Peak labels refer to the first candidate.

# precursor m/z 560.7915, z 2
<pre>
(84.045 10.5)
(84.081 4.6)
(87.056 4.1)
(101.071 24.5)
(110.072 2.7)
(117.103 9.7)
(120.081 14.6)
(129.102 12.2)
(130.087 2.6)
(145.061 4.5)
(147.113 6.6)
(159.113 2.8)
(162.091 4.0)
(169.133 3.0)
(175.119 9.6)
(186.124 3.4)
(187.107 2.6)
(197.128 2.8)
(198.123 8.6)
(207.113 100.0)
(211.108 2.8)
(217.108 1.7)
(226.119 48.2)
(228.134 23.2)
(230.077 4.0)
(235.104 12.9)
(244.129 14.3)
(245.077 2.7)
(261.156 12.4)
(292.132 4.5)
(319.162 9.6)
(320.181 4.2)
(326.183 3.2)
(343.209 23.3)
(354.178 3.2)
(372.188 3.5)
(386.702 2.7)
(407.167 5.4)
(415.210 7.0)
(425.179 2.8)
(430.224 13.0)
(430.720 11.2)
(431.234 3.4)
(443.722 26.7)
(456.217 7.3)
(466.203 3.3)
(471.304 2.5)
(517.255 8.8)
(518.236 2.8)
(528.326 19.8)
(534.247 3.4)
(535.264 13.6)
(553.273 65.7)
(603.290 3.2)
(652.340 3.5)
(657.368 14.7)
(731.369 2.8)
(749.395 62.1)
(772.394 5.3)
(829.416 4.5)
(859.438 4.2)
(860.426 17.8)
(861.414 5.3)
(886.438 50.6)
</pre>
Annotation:
147.113,y(1) +K
319.162,y(3) +GD
456.217,y(4) +H
553.273,y(5) +P
652.340,y(6) +V
749.395,y(7) +P
145.061,b(2) +GS
244.129,b(3) +V
372.188,b(4) +Q
859.438,b(9)
430.224,b(9)^2
129.102,y(1)-H2O
130.087,y(1)-NH3
535.264,y(5)-H2O
860.426,y(8)-NH3
430.720,y(8)-NH3^2
226.119,b(3)-H2O
354.178,b(4)-H2O
407.167,internal-PHGD
603.290,internal-PVPHGD
84.045,imm(Q-NH3)
84.081,imm(K-NH3)
101.071,imm(Q)
110.072,imm(H)
Likeliest peptide: GSVQPVPHGDK, probability 0.99
PTMs: none | Monoisotopic mass: 1119.5673 Da | Precursor mass error: +1.0 ppm | Backbone bonds with an ion: 9 of 10 | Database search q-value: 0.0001 | Protein's organism: Myxococcus xanthus | Order not shown by the fragments: G1-S2
Likely co-fragmented peptide: SFGGDEGKPAR/2 at m/z 560.77, with y(1) 175.119, b(3) 292.132, y(3) 343.209, y(4) 471.304, y(5) 528.326, y(6) 657.368, y(7) 772.394, y(8) 829.416, y(9) 886.438

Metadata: The sample was prepared from Myxococcus xanthus DK 1622. Experimental condition: strain: DK1622 derivative. The protease used was trypsin. The peptides were measured on Q Exactive.